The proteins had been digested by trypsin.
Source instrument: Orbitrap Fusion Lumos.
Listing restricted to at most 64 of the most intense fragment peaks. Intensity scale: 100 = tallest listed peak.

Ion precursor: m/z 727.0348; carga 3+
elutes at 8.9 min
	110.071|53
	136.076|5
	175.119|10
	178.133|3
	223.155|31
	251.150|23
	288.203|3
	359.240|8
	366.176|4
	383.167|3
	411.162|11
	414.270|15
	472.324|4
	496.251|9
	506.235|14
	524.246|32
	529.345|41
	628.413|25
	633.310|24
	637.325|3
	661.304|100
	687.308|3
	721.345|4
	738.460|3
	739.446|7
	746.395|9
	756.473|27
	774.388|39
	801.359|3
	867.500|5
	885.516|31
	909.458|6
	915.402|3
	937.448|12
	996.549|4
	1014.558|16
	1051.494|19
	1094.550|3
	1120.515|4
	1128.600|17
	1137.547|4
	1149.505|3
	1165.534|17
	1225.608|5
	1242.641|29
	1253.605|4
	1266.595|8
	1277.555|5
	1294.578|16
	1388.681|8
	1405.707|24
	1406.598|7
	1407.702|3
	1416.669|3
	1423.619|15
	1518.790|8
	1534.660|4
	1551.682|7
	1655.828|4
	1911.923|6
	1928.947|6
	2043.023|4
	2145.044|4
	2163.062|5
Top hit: HIDSAHLYNNEEQVGLAIR (confidence 99%)
Formula: C94H147N29O31
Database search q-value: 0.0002
Order not shown by the fragments: H1-I2, S4-A5
Peak annotations: imm. H at 110.07 | imm. Y at 136.08 | y1 at 175.12 | a2 at 223.16 | b2 at 251.15 | y2 at 288.20 | y3 at 359.24 | b3 at 366.18 | int(DSAH) at 411.16 | y4 at 472.32 | a5 at 496.25 | b5-18 at 506.24 | b5 at 524.25 | y5 at 529.35 | y6 at 628.41 | a6 at 633.31 | b6 at 661.30 | y7-17 at 739.45 | a7 at 746.40 | y7 at 756.47 | b7 at 774.39 | y8-18 at 867.50 | y8 at 885.52 | a8 at 909.46 | b8 at 937.45 | y9-18 at 996.55 | y9 at 1014.56 | b9 at 1051.49 | y10 at 1128.60 | a10 at 1137.55 | b10 at 1165.53 | y11-17 at 1225.61 | y11 at 1242.64 | b11-17 at 1277.56 | b11 at 1294.58 | y12-17 at 1388.68 | y12 at 1405.71 | b12-17 at 1406.60 | b12 at 1423.62 | y13 at 1518.79 | b13-17 at 1534.66 | b13 at 1551.68 | y17-17 at 1911.92 | y17 at 1928.95